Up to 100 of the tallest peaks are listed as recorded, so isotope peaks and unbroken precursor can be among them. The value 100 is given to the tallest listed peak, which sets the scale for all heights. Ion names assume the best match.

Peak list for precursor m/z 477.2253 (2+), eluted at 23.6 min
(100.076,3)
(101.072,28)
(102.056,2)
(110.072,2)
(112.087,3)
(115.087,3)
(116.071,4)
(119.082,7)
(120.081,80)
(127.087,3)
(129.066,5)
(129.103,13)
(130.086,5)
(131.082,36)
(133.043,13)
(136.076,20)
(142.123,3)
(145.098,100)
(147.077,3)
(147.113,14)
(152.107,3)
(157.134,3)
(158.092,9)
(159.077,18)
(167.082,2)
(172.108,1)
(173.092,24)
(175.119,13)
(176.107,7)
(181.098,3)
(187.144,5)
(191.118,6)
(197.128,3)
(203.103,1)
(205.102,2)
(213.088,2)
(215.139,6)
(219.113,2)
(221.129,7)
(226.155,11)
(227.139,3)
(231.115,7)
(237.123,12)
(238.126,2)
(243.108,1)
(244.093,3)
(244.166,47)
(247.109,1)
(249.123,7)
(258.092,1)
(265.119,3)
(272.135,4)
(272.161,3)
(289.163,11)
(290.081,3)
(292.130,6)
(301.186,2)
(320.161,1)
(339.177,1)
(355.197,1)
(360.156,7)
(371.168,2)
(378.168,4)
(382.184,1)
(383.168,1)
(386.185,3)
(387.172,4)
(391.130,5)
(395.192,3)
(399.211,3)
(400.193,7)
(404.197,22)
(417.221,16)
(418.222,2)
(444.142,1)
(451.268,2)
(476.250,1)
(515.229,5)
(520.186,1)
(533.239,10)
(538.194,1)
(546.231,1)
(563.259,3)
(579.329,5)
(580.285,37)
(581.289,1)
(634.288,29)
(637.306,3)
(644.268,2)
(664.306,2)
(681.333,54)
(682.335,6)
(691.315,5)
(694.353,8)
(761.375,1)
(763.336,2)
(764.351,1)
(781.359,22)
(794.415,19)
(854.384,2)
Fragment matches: 102.056 [imm. E], 120.081 [imm. F], 129.103 [y1-H2O], 130.086 [y1-NH3], 133.043 [imm. C(cam)], 145.098 [a2], 147.113 [y1], 173.092 [b2], 191.118 [internal-AF-CO], 219.113 [internal-AF], 221.129 [internal-FT-CO], 226.155 [y2-H2O], 227.139 [y2-NH3], 231.115 [internal-FT-H2O], 244.166 [y2], 249.123 [internal-FT], 258.092 [internal-C(+57.02)P], 290.081 [internal-EC(+57.02)], 320.161 [b3], 360.156 [internal-FTE-H2O], 378.168 [internal-FTE], 386.185 [y3-H2O], 387.172 [y3-NH3], 391.130 [internal-TEC(+57.02)], 404.197 [y3], 515.229 [y4-H2O], 533.239 [y4], 538.194 [internal-FTEC(+57.02)], 634.288 [y5], 781.359 [y6]
Interpretation: TAFTEC(+57.02)PK (99%)
Modifications: carbamidomethylation on C6; Chemical formula: C41H64N10O14S; Monoisotopic mass: 952.4324 Da; Error: +3.8 ppm; Bonds covered: 6 of 7; Protein: Bacterial repeat domain-containing protein (HMPREF9195_01529, A0AA87TEI9); Protein positions: 431-438; Neutral mass: 952.436 Da
Likely also present: SALTYQGGR [z=2] - 159.077 [b2], 175.119 [y1], 272.161 [b3], 289.163 [y3], 417.221 [y4], 580.285 [y5], 681.333 [y6], 794.415 [y7]

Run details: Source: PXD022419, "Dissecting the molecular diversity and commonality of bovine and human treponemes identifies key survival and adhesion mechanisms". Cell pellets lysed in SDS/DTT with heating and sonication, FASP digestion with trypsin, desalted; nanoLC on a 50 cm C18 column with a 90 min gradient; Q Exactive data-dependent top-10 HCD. Conditions of this sample: material: cell pellet. Protein cleavage by trypsin. Mass spectrometer used: Q Exactive.